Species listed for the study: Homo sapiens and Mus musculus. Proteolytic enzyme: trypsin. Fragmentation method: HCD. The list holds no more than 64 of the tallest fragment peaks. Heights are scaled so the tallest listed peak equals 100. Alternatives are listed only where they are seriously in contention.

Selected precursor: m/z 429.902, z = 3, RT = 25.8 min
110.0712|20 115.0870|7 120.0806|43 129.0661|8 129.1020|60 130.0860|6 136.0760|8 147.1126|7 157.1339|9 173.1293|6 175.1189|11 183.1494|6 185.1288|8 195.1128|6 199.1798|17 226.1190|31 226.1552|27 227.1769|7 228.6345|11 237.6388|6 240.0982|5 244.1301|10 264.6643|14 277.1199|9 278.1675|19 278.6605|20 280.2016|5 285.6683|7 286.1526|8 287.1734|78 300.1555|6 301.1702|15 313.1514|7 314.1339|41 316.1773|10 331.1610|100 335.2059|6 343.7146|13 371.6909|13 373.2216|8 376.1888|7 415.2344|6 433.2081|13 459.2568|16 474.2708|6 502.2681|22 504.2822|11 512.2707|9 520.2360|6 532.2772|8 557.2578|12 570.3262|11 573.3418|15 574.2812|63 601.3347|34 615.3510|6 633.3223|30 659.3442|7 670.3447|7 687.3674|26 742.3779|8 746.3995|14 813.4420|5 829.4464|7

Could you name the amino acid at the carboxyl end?
Serine (S).

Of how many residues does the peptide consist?
Residue count: 11.

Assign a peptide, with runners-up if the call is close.
PKFEVIDKPQS (99%)

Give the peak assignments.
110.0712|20[unassigned] 115.0870|7[unassigned] 120.0806|43[imm. F] 129.0661|8[unassigned] 129.1020|60[unassigned] 130.0860|6[unassigned] 136.0760|8[unassigned] 147.1126|7[unassigned] 157.1339|9[unassigned] 173.1293|6[unassigned] 175.1189|11[unassigned] 183.1494|6[unassigned] 185.1288|8[unassigned] 195.1128|6[unassigned] 199.1798|17[unassigned] 226.1190|31[internal PQ] 226.1552|27[b2] 227.1769|7[unassigned] 228.6345|11[unassigned] 237.6388|6[unassigned] 240.0982|5[unassigned] 244.1301|10[internal DK] 264.6643|14[unassigned] 277.1199|9[internal FE] 278.1675|19[unassigned] 278.6605|20[unassigned] 280.2016|5[unassigned] 285.6683|7[unassigned] 286.1526|8[unassigned] 287.1734|78[unassigned] 300.1555|6[unassigned] 301.1702|15[b5(2+)] 313.1514|7[y3-18] 314.1339|41[y3-17] 316.1773|10[unassigned] 331.1610|100[y3] 335.2059|6[unassigned] 343.7146|13[unassigned] 371.6909|13[unassigned] 373.2216|8[b3] 376.1888|7[internal FEV] 415.2344|6[unassigned] 433.2081|13[unassigned] 459.2568|16[y4] 474.2708|6[a4] 502.2681|22[b4] 504.2822|11[internal KFEV] 512.2707|9[unassigned] 520.2360|6[unassigned] 532.2772|8[unassigned] 557.2578|12[y5-17] 570.3262|11[unassigned] 573.3418|15[a5] 574.2812|63[y5] 601.3347|34[b5] 615.3510|6[unassigned] 633.3223|30[unassigned] 659.3442|7[unassigned] 670.3447|7[y6-17] 687.3674|26[y6] 742.3779|8[unassigned] 746.3995|14[unassigned] 813.4420|5[unassigned] 829.4464|7[b7]

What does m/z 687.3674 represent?
m/z 687.3674, ion y6, the last 6 residues (IDKPQS), charge 1+.

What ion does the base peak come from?
m/z 331.1610 = y3; the last 3 residues (PQS), charge 1+.

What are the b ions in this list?
b2, b3, b4, b5 and b7.

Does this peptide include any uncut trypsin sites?
Missed sites: 1, after K2.